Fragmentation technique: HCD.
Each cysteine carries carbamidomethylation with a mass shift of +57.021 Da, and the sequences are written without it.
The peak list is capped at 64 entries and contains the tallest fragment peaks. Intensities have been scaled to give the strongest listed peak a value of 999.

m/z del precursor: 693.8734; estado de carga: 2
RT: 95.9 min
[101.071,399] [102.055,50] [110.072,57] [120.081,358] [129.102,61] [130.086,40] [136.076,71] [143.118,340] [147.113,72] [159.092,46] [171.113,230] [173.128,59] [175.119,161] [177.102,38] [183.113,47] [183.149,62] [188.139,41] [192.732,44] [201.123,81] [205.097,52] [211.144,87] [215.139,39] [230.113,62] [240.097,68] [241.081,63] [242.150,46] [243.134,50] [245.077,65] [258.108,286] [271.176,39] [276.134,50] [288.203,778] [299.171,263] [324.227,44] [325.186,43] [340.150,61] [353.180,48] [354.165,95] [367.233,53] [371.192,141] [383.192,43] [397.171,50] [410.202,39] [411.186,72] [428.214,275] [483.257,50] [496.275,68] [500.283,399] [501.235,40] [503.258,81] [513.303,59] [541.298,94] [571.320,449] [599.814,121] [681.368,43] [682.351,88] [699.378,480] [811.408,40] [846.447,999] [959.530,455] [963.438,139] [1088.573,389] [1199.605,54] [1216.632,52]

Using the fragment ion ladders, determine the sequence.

Precursor (2+) at m/z 693.8734: neutral mass 1385.732 Da.

y-ion series, C-terminus onward, starting at 19.018 (water plus a proton):
y1 175.119: +156.101 = R
y2 288.203: +113.084 = L/I
y4 500.283: +212.080 = possibly D + P
y5 571.320: +71.037 = A
y6 699.378: +128.058 = Q
y7 846.447: +147.069 = F
y8 959.530: +113.083 = L/I
y9 1088.573: +129.043 = E
y10 1216.632: +128.059 = Q
Spacing between the final y ion and MH+: 170.11 = possibly A + V, or G + L/I

Reading from the N-terminal end, the b series starts at a proton (1.007):
b2 171.113: +170.106 = possibly A + V, or G + L/I
b3 299.171: +128.058 = Q
b4 428.214: +129.043 = E
b5 541.298: +113.084 = L/I

Partial sequence: [170.106 Da]QELFQA[212.080 Da]LR. Mass does not tell L from I, so L stands for either.

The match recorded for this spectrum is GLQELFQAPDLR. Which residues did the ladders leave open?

170.106 Da is GL, whose residues add up to 170.106.
212.080 Da is PD, whose residues add up to 212.080.
Calculated mass 1385.730 Da; observed 1385.732 Da.

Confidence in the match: very high, 99%
Interpreted peaks: immonium Q 101.071; immonium E 102.055; immonium F 120.081; a2+ 143.118; b2+ 171.113; y1+ 175.119; int(EL-CO) 215.139; int(QE-CO) 230.113; int(QE-H2O) 240.097; int(LQ) 242.150; int(EL) 243.134; int(QE) 258.108; a3+ 271.176; int(FQ) 276.134; y2+ 288.203; b3+ 299.171; int(LQE-H2O) 353.180; int(LQE) 371.192; b4-H2O+ 410.202; b4-NH3+ 411.186; b4+ 428.214; y4-NH3+ 483.257; y4+ 500.283; a5+ 513.303; b5+ 541.298; y5+ 571.320; y10-H2O++ 599.814; y6-H2O+ 681.368; y6-NH3+ 682.351; y6+ 699.378; y7+ 846.447; y8+ 959.530; y9+ 1088.573; y10-NH3+ 1199.605; y10+ 1216.632